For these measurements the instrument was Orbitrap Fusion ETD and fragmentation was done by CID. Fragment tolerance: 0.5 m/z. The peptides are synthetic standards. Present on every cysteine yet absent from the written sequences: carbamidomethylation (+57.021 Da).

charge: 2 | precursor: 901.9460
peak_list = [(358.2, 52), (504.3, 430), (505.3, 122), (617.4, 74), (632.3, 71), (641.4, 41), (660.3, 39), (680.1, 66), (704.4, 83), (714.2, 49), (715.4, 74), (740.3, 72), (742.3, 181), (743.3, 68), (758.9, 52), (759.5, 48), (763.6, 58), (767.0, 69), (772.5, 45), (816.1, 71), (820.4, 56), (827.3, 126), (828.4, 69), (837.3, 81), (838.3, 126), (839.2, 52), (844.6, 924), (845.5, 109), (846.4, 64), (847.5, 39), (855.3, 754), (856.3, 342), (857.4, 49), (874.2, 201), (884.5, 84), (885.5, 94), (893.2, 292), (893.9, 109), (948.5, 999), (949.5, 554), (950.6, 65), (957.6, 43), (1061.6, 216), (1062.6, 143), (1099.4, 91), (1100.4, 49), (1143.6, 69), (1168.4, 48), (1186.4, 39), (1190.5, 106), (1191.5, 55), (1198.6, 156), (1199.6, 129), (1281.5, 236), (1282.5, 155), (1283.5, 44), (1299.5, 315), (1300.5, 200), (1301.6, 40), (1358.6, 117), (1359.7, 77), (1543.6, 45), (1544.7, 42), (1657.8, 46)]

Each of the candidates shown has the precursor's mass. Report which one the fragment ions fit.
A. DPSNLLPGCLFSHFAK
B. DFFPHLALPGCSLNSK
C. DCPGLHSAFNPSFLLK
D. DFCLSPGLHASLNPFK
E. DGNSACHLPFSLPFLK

Select E (DGNSACHLPFSLPFLK).

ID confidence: confident, 99%
Assigned peaks:
- 504.3: y4
- 617.4: y5
- 704.4: y6
- 948.5: y8
- 1061.6: y9
- 1198.6: y10
- 1358.6: y11
- 680.1: y11(2+)
- 715.4: y12(2+)
- 758.9: y13(2+)
- 816.1: y14(2+)
- 844.6: y15(2+)
- 742.3: b7
- 855.3: b8
- 1099.4: b10
- 1186.4: b11
- 1299.5: b12
- 1543.6: b14
- 837.3: b8-H2O
- 838.3: b8-NH3
- 1168.4: b11-H2O
- 1281.5: b12-H2O
- 714.2: a7
- 827.3: a8
- 893.2: precursor-H2O(2+)
- 893.9: precursor-NH3(2+)
- 505.3: y4+i
- 743.3: b7+i
- 839.2: b8-NH3+i
- 856.3: b8+i
- 949.5: y8+i
- 1062.6: y9+i
- 1100.4: b10+i
- 1199.6: y10+i
- 1282.5: b12-H2O+i
- 1300.5: b12+i
- 1359.7: y11+i
- 1544.7: b14+i